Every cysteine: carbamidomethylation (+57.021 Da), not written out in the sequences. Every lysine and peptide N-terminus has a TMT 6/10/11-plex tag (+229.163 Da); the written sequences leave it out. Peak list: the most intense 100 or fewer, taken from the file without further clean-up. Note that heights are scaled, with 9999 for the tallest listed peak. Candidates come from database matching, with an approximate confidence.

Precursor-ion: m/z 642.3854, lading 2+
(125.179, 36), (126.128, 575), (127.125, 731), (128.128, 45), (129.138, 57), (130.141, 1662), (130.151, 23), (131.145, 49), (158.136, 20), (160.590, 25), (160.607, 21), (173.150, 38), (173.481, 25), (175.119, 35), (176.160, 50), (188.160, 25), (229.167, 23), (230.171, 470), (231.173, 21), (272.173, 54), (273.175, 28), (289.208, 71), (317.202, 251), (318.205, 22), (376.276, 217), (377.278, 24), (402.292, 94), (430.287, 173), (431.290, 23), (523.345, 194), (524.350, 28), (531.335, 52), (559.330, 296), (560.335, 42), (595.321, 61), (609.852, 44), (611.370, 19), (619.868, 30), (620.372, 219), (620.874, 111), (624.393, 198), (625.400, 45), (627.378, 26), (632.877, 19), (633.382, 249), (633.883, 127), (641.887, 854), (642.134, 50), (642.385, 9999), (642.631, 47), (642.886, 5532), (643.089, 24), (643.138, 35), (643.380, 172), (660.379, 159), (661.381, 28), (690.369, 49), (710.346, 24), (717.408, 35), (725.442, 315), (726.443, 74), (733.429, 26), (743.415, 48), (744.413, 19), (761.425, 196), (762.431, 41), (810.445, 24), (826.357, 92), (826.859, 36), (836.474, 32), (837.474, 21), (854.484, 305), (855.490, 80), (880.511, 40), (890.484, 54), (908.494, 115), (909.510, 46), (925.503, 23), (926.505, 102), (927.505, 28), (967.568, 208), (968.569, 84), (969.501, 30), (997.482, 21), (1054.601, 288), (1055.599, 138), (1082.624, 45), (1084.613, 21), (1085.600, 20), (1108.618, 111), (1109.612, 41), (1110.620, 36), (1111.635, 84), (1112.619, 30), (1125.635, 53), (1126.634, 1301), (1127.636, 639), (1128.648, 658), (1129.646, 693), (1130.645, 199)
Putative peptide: SIETTFK
Est. probability: 99%
PTMs: only the fixed ones; Theoretical neutral mass: 1282.7538 Da; Protein: Uncharacterized protein (CHLRE_07g321400v5, A0A2K3DJ22); Organism: Chlamydomonas reinhardtii; Measured neutral mass: 1282.756 Da; Cleavage: one end was not made by the enzyme; Residues the ladder does not order: none
What each peak is:
126.128: reporter ion
127.125: reporter ion
128.128: reporter ion
129.138: reporter ion
130.141: reporter ion
131.145: reporter ion
230.171: cleaved tag
231.173: cleaved tag isotope
289.208: a1
317.202: b1
318.205: b1 isotope
376.276: y1
377.278: y1 isotope
402.292: a2
430.287: b2
431.290: b2 isotope
523.345: y2
524.350: y2 isotope
531.335: a3
559.330: b3
560.335: b3 isotope
624.393: y3
625.400: y3 isotope
633.382: p-H2O^2+
633.883: p-H2O^2+ isotope
642.385: p^2+
642.886: p^2+ isotope
660.379: b4
661.381: b4 isotope
725.442: y4
726.443: y4 isotope
733.429: a5
743.415: b5-H2O
744.413: b5-H2O isotope
761.425: b5
762.431: b5 isotope
836.474: y5-H2O
837.474: y5-H2O isotope
854.484: y5
855.490: y5 isotope
890.484: b6-H2O
908.494: b6
967.568: y6
968.569: y6 isotope

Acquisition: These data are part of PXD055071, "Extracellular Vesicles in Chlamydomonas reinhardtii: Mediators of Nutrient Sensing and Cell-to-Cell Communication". Derived from Chlamydomonas reinhardtii. Sample conditions: material: extracellular vesicles from culture medium. The sample was digested using trypsin. MS instrument: Orbitrap Fusion | fragmentation: HCD.